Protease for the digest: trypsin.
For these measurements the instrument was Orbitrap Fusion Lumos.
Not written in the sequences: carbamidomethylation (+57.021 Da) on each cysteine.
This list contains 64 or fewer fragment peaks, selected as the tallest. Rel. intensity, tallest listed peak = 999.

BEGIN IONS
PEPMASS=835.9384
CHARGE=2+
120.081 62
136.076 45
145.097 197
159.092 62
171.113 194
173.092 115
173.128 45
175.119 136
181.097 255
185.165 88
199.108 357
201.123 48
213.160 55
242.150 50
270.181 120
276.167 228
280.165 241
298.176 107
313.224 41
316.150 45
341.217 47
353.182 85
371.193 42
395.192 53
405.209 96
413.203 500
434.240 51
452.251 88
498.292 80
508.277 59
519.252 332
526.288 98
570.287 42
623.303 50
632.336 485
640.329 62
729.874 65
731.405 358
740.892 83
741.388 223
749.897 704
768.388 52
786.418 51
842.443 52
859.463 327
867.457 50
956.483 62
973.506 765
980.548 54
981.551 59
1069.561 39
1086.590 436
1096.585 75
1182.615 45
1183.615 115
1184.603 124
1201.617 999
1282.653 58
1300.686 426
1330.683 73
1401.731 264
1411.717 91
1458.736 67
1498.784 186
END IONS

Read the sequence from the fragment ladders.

With m/z 835.9384 and charge 2+, the precursor has a neutral mass of 1669.862 Da.

For the y series, read from the C-terminus and start from water plus a proton (19.018):
y1 175.119: +156.101 = R
y2 276.167: +101.048 = T
y3 405.209: +129.042 = E
y4 519.252: +114.043 = N
y5 632.336: +113.084 = L/I
y6 731.405: +99.069 = V
y7 859.463: +128.058 = Q
y8 973.506: +114.043 = N
y9 1086.590: +113.084 = L/I
y10 1201.617: +115.027 = D
y11 1300.686: +99.069 = V
y12 1401.731: +101.045 = T
y13 1498.784: +97.053 = P
Step from the final y ion to the whole peptide (MH+): 172.09 = a gap, perhaps A + T

b ladder from the N-terminus, baseline proton = 1.007:
b2 173.092: +172.085 = a gap, perhaps A + T
b4 371.193: +198.101 = a gap, perhaps P + T

What the steps support is (172.085 Da)PTVDLNQVLNETR; they leave the rest open. L = Leu or Ile.

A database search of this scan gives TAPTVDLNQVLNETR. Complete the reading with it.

172.085 = TA (calculated 172.085)
The peptide's calculated mass is 1669.864 Da.

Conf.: confident, 99%
Peak identities:
175.12,y1
276.17,y2
405.21,y3
519.25,y4
632.34,y5
731.41,y6
859.46,y7
973.51,y8
1086.59,y9
1201.62,y10
1300.69,y11
1401.73,y12
1498.78,y13
749.90,y13++
173.09,b2
371.19,b4
842.44,y7-NH3
956.48,y8-NH3
1069.56,y9-NH3
1183.62,y10-H2O
740.89,y13-H2O++
741.39,y13-NH3++
353.18,b4-H2O
452.25,b5-H2O
145.10,a2
242.15,a3
171.11,PT-CO internal
173.13,TV-CO internal
181.10,PT-H2O internal
185.17,VL-CO internal
199.11,PT internal
201.12,TV internal
213.16,VL internal
280.17,PTV-H2O internal
298.18,PTV internal
316.15,TVD internal
341.22,QVL internal
413.20,PTVD internal
526.29,PTVDL internal
640.33,PTVDLN internal